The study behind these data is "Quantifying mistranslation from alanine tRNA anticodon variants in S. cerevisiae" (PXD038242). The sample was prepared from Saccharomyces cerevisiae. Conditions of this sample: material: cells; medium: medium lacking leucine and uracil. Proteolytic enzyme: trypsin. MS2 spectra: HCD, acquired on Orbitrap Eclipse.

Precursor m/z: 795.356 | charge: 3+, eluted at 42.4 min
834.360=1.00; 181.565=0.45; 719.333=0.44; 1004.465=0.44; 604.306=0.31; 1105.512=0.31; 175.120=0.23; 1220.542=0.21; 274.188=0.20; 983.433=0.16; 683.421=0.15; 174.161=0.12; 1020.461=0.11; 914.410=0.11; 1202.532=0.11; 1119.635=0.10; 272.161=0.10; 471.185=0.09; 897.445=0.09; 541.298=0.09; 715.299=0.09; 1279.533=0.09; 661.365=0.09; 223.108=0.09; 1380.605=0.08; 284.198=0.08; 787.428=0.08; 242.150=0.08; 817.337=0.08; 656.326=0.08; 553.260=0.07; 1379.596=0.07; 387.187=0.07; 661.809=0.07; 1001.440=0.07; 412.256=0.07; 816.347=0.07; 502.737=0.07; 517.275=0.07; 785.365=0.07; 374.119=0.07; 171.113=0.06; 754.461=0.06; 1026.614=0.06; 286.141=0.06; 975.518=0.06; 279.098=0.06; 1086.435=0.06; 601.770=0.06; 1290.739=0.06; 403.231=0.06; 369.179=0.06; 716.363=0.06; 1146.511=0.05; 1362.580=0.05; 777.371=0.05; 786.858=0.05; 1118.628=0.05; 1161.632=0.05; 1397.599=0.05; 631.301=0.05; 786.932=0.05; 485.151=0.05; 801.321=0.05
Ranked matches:
1. IGLQEDEESYDTK[+42.0106]DDSNEVR - 99%
Elemental formula: C97H150N26O44; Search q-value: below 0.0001; Protein's organism: Saccharomyces cerevisiae; Residues the ladder does not order: I1-G2
Annotation: 175.120 y1 +R; 274.188 y2 +V; 403.231 y3 +E; 517.275 y4 +N; 604.306 y5 +S; 719.333 y6 +D; 834.360 y7 +D; 1004.465 y8 +K[+42.0106]; 502.737 y8²⁺; 1105.512 y9 +T; 553.260 y9²⁺; 1220.542 y10 +D; 171.113 b2 +IG; 284.198 b3 +L; 412.256 b4 +Q; 541.298 b5 +E; 656.326 b6 +D; 785.365 b7 +E; 914.410 b8 +E; 1001.440 b9 +S; 1279.533 b11 +YD; 816.347 y7-H2O; 817.337 y7-NH3; 1202.532 y10-H2O; 601.770 y10-H2O²⁺; 983.433 b9-H2O; 1362.580 b12-H2O; 242.150 internal-LQ; 272.161 internal-TK[+42.0106]; 279.098 internal-YD; 286.141 internal-K[+42.0106]D; 369.179 internal-DTK[+42.0106]-H2O; 374.119 internal-EDE; 387.187 internal-DTK[+42.0106]